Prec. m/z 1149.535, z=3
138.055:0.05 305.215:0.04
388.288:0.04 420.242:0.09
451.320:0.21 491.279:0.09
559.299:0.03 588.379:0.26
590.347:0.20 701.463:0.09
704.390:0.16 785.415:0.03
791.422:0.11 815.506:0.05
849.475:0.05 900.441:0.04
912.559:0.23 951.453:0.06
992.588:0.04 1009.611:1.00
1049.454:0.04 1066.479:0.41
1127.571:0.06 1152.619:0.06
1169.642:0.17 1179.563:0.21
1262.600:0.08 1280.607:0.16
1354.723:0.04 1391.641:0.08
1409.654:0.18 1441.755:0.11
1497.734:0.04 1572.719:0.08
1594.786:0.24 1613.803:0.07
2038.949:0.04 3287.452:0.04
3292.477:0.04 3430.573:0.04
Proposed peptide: [TMTpro]-DAVNSC[Carbamidomethyl]DITEYC[Carbamidomethyl]TGDSGQC[Carbamidomethyl]PPNLHK[TMTpro] [0.99]
Modified residues: a TMTpro tag on the N-terminus, carbamidomethylation on C6, carbamidomethylation on C12, carbamidomethylation on C19 and a TMTpro tag on K25
Molecular formula: C130[13C]14H226N36[15N]4O51S3
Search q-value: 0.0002
Precursor neutral mass: 3445.583 Da
Peaks accounted for:
  451.320 y1+
  588.379 y2+
  701.463 y3+
  815.506 y4+
  912.559 y5+
  1009.611 y6+
  1169.642 y7+
  1354.723 y9+
  1441.755 y10+
  1613.803 y12+
  420.242 b1+
  491.279 b2+
  590.347 b3+
  704.390 b4+
  791.422 b5+
  951.453 b6+
  1066.479 b7+
  1179.563 b8+
  1280.607 b9+
  1409.654 b10+
  1572.719 b11+
  992.588 y6-NH3+
  1152.619 y7-NH3+
  1049.454 b7-NH3+
  1262.600 b9-H2O+
  1391.641 b10-H2O+
  559.299 internal-PPNLH
  305.215 intact tag

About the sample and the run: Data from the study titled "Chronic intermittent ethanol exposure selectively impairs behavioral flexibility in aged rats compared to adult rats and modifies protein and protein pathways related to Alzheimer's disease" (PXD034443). The sample was obtained from Rattus norvegicus. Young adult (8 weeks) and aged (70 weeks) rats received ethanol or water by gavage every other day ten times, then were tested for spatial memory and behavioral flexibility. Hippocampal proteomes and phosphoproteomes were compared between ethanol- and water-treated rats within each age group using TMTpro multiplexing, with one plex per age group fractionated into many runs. Experimental condition: material: hippocampus; time: young adult (8 weeks old at start); tmt mix: ethanol gavage and water gavage rats; fraction: 14. Peptides were produced with trypsin as the protease. Measured on Q Exactive HF.